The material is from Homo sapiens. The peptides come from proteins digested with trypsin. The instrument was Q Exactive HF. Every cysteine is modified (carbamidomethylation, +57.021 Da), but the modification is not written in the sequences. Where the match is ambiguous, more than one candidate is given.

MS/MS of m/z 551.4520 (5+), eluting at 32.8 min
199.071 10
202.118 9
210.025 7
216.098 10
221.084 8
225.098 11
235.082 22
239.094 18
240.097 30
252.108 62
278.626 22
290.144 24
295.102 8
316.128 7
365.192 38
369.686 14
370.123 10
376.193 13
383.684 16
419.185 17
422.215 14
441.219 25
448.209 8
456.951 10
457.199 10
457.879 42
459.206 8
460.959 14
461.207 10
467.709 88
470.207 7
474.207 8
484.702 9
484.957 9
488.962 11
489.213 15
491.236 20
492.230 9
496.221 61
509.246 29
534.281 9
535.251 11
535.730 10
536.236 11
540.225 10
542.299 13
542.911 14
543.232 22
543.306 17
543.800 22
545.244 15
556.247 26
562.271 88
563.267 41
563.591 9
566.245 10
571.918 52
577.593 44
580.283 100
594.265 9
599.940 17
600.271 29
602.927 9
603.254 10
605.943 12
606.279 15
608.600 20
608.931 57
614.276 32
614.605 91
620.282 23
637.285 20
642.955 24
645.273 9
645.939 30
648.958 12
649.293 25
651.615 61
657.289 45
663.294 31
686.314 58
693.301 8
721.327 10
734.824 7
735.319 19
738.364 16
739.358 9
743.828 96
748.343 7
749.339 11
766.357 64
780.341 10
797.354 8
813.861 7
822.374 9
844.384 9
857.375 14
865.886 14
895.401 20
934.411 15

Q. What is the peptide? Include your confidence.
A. NHLGSAWEQSR[Deamidated]DGSRHPGSHHEDR (fairly confident)

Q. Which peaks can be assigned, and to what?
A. int. QS at 216.098, int. SH at 225.098, b2-NH3 at 235.082, b2 at 252.108, y4²⁺ at 278.626, y2 at 290.144, int. WE at 316.128, b3 at 365.192, b7²⁺ at 383.684, y3 at 419.185, b4 at 422.215, b8²⁺ at 448.209, y12³⁺ at 457.879, y8²⁺ at 467.709, b5-H2O at 491.236, y13³⁺ at 496.221, b5 at 509.246, y9²⁺ at 536.236, y4 at 556.247, b6-H2O at 562.271, y15³⁺ at 577.593, b6 at 580.283, y16³⁺ at 620.282, int. PGSHHE at 645.273, y11-NH3²⁺ at 649.293, y17³⁺ at 663.294, y12²⁺ at 686.314, y5 at 693.301, y13-H2O²⁺ at 734.824, y13-NH3²⁺ at 735.319, a7 at 738.364, y13²⁺ at 743.828, b7-H2O at 748.343, b7-NH3 at 749.339, b7 at 766.357, y6 at 780.341, y14-NH3²⁺ at 813.861, y14²⁺ at 822.374, y15-NH3²⁺ at 857.375, y15²⁺ at 865.886, b8 at 895.401, y8 at 934.411

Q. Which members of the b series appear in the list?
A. b2, b3, b4, b5, b6, b7 and b8.

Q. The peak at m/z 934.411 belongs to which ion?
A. The signal at m/z 934.411 corresponds to y8, namely the last 8 residues (PGSHHEDR), charge 1+.